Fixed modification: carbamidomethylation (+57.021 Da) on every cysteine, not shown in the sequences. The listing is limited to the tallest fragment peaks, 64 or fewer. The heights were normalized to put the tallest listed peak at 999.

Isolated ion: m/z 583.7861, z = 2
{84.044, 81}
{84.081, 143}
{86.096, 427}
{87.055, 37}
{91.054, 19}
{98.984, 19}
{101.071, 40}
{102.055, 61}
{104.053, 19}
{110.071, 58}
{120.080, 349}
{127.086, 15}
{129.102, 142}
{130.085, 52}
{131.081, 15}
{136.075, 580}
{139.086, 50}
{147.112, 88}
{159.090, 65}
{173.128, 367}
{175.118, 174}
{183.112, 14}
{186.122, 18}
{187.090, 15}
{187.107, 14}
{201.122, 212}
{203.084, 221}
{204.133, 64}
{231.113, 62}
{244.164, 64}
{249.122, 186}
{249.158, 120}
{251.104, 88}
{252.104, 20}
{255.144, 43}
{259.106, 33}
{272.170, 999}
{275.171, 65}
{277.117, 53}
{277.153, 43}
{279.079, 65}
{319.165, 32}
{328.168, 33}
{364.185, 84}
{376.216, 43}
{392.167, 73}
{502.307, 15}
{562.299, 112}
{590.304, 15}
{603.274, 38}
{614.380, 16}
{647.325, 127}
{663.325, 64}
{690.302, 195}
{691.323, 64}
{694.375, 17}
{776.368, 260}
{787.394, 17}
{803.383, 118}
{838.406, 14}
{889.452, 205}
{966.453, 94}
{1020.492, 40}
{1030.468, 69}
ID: SLYLSSEDPR
Confidence: 99%
Also possible: none
Modified residues: none
Chemical formula: C50H79N13O19
Monoisotopic mass: 1165.5615 Da
Precursor mass error: -3.3 ppm
Intensity explained: 53%
Backbone bonds with an ion: 6 of 9
From protein: IBA57 (MEDL_6032, A0A8S3Q8A6)
Protein positions: 158-167
Organism: Mytilus edulis
Precursor neutral mass: 1165.558 Da
Order taken from the database: S1-L2, S6-D8
Ion assignments: y1 175.118; y2 272.170; y5 603.274; y6 690.302; y7 803.383; y8 966.453; b2 201.122; b3 364.185; y2-NH3 255.144; b2-H2O 183.112; a2 173.128; internal LY-CO 249.158; internal LY 277.153; immonium E-H2O 84.044; immonium L/I 86.096; immonium E 102.055; immonium Y 136.075

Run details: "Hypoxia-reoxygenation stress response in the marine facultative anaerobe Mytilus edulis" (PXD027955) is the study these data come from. The specimen is from Mytilus edulis. Conditions of this sample: material: digestive gland mitochondria; extract: phosphoprotein enrichment; treatment: normoxic control. The digesting enzyme was trypsin. Mass spectrometer: Q Exactive.